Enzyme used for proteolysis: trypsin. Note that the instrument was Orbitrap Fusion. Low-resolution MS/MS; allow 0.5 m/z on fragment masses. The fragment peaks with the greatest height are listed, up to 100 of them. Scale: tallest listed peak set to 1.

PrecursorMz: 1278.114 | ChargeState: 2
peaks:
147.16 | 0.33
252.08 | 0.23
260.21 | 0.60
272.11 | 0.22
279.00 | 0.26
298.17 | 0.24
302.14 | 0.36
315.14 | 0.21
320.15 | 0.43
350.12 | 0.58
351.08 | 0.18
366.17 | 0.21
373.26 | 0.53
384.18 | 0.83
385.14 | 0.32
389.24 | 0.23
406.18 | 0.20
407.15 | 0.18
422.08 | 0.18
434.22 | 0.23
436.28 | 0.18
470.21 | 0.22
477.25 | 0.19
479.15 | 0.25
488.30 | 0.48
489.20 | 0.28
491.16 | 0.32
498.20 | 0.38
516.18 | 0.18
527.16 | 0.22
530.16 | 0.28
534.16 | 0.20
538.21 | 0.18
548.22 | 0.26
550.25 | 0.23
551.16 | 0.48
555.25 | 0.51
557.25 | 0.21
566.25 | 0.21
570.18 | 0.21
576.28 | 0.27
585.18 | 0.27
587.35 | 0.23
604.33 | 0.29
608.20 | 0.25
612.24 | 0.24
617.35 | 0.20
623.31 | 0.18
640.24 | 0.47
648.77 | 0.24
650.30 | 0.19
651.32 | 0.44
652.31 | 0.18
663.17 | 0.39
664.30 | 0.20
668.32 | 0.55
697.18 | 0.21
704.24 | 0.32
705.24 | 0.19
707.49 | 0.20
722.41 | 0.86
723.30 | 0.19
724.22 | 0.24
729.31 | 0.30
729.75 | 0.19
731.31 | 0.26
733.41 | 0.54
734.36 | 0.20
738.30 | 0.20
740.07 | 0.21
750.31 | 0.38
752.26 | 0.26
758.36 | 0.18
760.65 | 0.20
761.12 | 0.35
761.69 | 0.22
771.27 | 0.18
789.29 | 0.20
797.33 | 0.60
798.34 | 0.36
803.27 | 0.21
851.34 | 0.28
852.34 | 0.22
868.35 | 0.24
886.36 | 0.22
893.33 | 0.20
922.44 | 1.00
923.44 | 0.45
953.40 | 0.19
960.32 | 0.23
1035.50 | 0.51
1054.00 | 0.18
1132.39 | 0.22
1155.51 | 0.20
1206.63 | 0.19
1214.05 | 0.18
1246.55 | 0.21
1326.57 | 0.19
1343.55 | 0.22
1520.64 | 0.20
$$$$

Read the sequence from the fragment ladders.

The precursor is at m/z 1278.114, its charge is 2+, and its neutral mass is 2554.213 Da.

y ions: C-terminus first, starting mass water plus a proton (19.018):
y1 147.16: +128.14 = K/Q
y2 260.21: +113.05 = L/I
y3 373.26: +113.05 = L/I
y4 488.30: +115.04 = D
y5 651.32: +163.02 = Y
y6 722.41: +71.09 = A
y7 851.34: +128.93 = E
y8 922.44: +71.10 = A
y9 1035.50: +113.06 = L/I
Difference between MH+ and the last y ion: 1519.72 = a gap that this step does not resolve

From a start of one proton (1.007), the b ions read from the N-terminal end:
b? 384.18: +383.17 = a gap that this step does not resolve
b? 498.20: +114.02 = N
b? 555.25: +57.05 = G
b? 668.32: +113.07 = L/I
b? 797.33: +129.01 = E
b? 960.32: +162.99 = Y
b? 1132.39: +172.07 = a gap consistent with A + T, or D + G
b? 1520.64: +388.25 = a gap that this step does not resolve

Together the steps give <gap 383.17>NGLEY<gap 172.07><gap 388.25>LAEAYDLL(K/Q), with each open stretch written as its mass. Read L as L or I.

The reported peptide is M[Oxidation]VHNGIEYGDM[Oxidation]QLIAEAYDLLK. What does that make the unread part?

M[Oxidation]VH weighs 383.163, for the gap of 383.17.
GD weighs 172.048, for the gap of 172.07.
M[Oxidation]QL weighs 388.178, for the gap of 388.25.
The whole peptide comes to 2554.208 Da, against 2554.213 measured.

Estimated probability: 0.99
Interpreted peaks:
| m/z | ion |
|---|---|
| 922.44 | y8 |
| 722.41 | y6 |
| 384.18 | b3 |
| 260.21 | y2 |
| 797.33 | b7 |
| 668.32 | b6 |
| 373.26 | y3 |
| 1035.50 | y9 |
| 555.25 | b5 |
| 488.30 | y4 |
| 640.24 | b11²⁺ or a6 |
| 923.44 | y8 M+1 |
| 651.32 | y5 |
| 498.20 | b4 |
| 798.34 | b7 M+1 |
| 147.16 | y1 |
| 704.24 | b12²⁺ |
| 851.34 | y7 |
| 960.32 | b8 |
| 527.16 | a5 |
| 470.21 | a4 |
| 1132.39 | b10 |
| 366.17 | b3-H2O |
| 1520.64 | b13 |
| 650.30 | b6-H2O |
| 723.30 | y6 M+1 |
| 652.31 | y5 M+1 |
| 538.21 | b5-NH3 |